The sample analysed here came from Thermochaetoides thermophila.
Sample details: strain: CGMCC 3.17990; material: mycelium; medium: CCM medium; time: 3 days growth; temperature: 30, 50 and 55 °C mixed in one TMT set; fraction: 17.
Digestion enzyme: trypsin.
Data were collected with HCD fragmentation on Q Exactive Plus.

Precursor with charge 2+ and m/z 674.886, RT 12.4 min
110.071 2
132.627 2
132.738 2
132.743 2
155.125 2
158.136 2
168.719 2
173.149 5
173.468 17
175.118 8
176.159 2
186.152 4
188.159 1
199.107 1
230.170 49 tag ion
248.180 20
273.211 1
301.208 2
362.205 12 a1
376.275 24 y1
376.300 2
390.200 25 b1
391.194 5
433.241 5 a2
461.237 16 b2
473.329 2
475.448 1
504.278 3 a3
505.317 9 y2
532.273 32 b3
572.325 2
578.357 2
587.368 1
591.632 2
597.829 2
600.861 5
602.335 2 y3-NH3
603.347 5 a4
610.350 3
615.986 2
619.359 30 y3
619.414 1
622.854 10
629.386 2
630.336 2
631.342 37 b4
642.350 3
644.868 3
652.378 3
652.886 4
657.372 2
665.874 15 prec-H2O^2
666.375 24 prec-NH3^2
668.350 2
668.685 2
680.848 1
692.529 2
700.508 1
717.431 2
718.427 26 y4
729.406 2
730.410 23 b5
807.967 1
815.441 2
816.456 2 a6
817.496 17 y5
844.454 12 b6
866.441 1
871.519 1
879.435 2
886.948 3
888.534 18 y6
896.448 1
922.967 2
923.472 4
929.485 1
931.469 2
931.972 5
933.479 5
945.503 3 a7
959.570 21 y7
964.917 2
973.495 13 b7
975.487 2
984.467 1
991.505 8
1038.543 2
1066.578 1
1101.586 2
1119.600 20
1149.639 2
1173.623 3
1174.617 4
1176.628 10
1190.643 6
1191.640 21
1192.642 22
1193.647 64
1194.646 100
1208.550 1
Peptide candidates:
1. (+229.16)-C(+57.02)AAVVNEK(+229.16) - 99%
Mods: a TMT 6/10/11-plex tag on the N-terminus, carbamidomethylation on C1 and a TMT 6/10/11-plex tag on K8; Molecular formula: C52[13C]8H103N13[15N]2O17S; Matched intensity: 48%; Bond coverage: 7 of 7; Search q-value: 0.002; Organism: Chaetomium thermophilum; Measured neutral mass: 1347.757 Da